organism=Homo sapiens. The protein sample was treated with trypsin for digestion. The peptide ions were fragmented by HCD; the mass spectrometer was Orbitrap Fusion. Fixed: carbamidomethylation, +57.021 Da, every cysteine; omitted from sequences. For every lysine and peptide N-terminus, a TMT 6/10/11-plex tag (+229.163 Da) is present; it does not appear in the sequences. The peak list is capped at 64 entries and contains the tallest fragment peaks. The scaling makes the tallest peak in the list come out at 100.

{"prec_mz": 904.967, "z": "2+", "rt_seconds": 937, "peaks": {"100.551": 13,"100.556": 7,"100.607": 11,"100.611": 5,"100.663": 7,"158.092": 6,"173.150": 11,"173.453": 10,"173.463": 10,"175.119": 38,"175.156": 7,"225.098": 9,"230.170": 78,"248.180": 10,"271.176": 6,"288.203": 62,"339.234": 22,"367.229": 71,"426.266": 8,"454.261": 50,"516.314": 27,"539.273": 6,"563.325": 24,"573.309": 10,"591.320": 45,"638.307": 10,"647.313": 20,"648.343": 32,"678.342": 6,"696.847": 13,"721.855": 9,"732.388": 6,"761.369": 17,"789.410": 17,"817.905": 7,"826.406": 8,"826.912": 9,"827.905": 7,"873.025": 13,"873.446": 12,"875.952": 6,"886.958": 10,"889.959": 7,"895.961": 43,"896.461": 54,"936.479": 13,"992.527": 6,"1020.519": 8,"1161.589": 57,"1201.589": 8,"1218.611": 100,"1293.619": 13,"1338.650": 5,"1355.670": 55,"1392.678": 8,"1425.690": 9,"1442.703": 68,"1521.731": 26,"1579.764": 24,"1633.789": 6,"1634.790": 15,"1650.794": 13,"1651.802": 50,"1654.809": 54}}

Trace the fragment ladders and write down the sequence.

Precursor m/z 904.967 at 2+ works out to 1807.919 Da neutral mass.

For the y series, read from the C-terminus and start from water plus a proton (19.018):
y1 175.119: +156.101 = R
y2 288.203: +113.084 = L/I
y4 516.314: +228.111 = a gap that may be D + L/I, or E + V, or M + P (this step gives no order)
y6 732.388: +216.074 = a gap that may be D + T, or E + S (this step gives no order)
y7 789.410: +57.022 = G
y8 936.479: +147.069 = F
y10 1161.589: +225.110 = a gap that may be P + Q (this step gives no order)
y11 1218.611: +57.022 = G
y12 1355.670: +137.059 = H
y13 1442.703: +87.033 = S
MH+ exceeds the last y ion by 366.22, corresponding to H with the terminal +229.16

b series from the N-terminal end, starting value H+ (1.007):
b1 367.229: +366.222 = H with the terminal +229.16
b2 454.261: +87.032 = S
b3 591.320: +137.059 = H
b4 648.343: +57.023 = G
b6 873.446: +225.103 = a gap that may be P + Q (this step gives no order)
b7 1020.519: +147.073 = F
b? 1293.619: +273.100 = a gap that may be C(+57.02) + L/I, or S + W (this step gives no order)
b? 1392.678: +99.059 = V
b? 1521.731: +129.053 = E
Remaining mass between the last b ion and MH+ - H2O: 269.19 = a gap that may be L/I + R (this step gives no order)

So far the sequence reads HSHG(225.103 Da)FG(216.074 Da)VELR, with masses in place of the unread parts. Read L as L or I.

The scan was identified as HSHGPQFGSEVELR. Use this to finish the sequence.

PQ weighs 225.111, for the gap of 225.103.
SE weighs 216.075, for the gap of 216.074.
Total: 1807.917 Da calculated, 1807.919 Da from the precursor.

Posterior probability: 0.99
Peaks accounted for:
ion	m/z
y1+	175.119
y2+	288.203
y4+	516.314
y6+	732.388
y7+	789.410
y8+	936.479
y10+	1161.589
y11+	1218.611
y12+	1355.670
y12++	678.342
y13+	1442.703
y13++	721.855
b1+	367.229
b2+	454.261
b3+	591.320
b4+	648.343
b6+	873.446
b7+	1020.519
b8++	539.273
b10+	1293.619
b10++	647.313
b11+	1392.678
b11++	696.847
b12+	1521.731
b12++	761.369
b13++	817.905
y1-NH3+	158.092
y2-NH3+	271.176
y11-NH3+	1201.589
y12-NH3+	1338.650
b3-H2O+	573.309
b10-H2O++	638.307
a1+	339.234
a2+	426.266
a3+	563.325
a7+	992.527
prec-H2O++	895.961
prec-NH3++	896.461
internal SH	225.098
cleaved tag	230.170